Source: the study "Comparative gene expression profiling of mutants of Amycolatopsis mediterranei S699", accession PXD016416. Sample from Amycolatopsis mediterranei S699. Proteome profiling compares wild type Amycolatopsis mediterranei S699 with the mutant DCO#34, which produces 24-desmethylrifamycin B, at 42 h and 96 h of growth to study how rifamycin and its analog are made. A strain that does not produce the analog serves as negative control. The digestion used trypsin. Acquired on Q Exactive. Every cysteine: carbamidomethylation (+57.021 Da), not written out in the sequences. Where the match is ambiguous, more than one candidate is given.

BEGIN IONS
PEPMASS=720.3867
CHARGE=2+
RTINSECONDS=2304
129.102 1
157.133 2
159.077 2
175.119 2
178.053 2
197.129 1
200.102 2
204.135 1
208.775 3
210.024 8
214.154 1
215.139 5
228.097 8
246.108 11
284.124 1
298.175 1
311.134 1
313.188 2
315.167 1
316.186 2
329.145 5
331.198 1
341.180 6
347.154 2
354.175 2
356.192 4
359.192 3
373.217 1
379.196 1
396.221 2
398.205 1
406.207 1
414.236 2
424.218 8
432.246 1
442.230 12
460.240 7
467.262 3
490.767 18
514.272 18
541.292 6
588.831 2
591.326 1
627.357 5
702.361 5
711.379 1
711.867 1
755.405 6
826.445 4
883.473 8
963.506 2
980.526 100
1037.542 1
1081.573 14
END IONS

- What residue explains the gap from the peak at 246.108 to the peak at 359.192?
  For a gap of 113.084, the match is leucine or isoleucine (L/I), with residue mass 113.084.

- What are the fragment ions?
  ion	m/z
y1 +R	175.12
y4 +PNQ	514.27
y5 +L	627.36
y7 +AQ	826.45
y8 +G	883.47
y9 +P	980.53
y9^2+	490.77
y10 +T	1081.57
y10^2+	541.29
b3 +SGT	246.11
b4 +L	359.19
b5 +T	460.24
y9-17	963.51
y11-18^2+	588.83
b3-18	228.10
b4-18	341.18
b5-18	442.23
a4	331.20
a5	432.25
precursor-18^2+	711.38
precursor-17^2+	711.87
internal-GT	159.08
internal-TL-18	197.13
internal-AQ	200.10
internal-TL	215.14
internal-TLT-18	298.18
internal-AQL	313.19
internal-TLT	316.19
internal-PGAQ	354.18
internal-PGAQL	467.26

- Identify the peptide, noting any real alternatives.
  SGTLTPGAQLPNQR
Confidence: 99%

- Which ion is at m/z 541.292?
  The ion y10^2+ gives the peak at m/z 541.292; it corresponds to the last 10 residues (TPGAQLPNQR), charge 2+.

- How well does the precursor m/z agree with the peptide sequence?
  From the calculated m/z, 720.3837, an error of +4.2 ppm follows.

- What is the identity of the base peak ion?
  The ion observed at m/z 980.526 is y9. It represents the last 9 residues (PGAQLPNQR), charge 1+.